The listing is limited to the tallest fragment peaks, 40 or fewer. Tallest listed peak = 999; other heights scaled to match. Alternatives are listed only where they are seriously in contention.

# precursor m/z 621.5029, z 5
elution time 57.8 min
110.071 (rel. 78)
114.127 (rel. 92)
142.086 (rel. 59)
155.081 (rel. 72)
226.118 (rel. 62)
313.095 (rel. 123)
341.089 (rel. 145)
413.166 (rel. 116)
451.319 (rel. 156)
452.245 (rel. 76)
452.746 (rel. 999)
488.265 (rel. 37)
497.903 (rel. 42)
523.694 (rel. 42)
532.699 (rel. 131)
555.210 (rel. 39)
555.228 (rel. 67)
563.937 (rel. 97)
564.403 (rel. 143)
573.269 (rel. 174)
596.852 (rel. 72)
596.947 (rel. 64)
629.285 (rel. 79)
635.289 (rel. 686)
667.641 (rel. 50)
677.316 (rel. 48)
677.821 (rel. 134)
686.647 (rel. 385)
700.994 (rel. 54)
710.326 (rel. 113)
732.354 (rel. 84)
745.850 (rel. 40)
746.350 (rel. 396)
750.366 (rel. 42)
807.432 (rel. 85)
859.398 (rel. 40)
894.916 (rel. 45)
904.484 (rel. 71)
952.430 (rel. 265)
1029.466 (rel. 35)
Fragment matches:
m/z 451.319: y1
m/z 564.403: y2
m/z 807.432: y3
m/z 904.484: y4
m/z 452.746: y4²⁺
m/z 488.265: y5²⁺
m/z 677.821: b8²⁺
m/z 746.350: b9²⁺
m/z 497.903: b9³⁺
m/z 859.398: b11²⁺
m/z 573.269: b11³⁺
m/z 894.916: b12²⁺
m/z 596.947: b12³⁺
m/z 952.430: b13²⁺
m/z 635.289: b13³⁺
m/z 667.641: b14³⁺
m/z 1029.466: b15²⁺
m/z 686.647: b15³⁺
m/z 710.326: b16³⁺
m/z 155.081: PG internal
m/z 226.118: PGA internal
m/z 313.095: PY(ph)-CO internal
m/z 341.089: PY(ph) internal
m/z 413.166: PEAD internal
m/z 110.071: imm. H
Rank 1: (tmtpro)-YC(cam)RPESQEHPEADPGAAPY(ph)LK(tmtpro) - 99%
PTMs: a TMTpro tag on the N-terminus, carbamidomethylation on C2, phosphorylation on Y19 and a TMTpro tag on K21
Explained intensity: 82%
Bonds covered: 12 of 20
Protein match: Isoform Del-701 of Signal transducer and activator of transcription 3 (STAT3, P40763-2)
Organism: Homo sapiens
Measured neutral mass: 3102.478 Da

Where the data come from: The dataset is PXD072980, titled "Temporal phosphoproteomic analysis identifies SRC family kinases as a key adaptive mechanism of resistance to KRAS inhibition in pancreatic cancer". organism=Homo sapiens. For digestion, trypsin was used. The mass spectrometer used was Orbitrap Exploris 480, with HCD as the fragmentation method.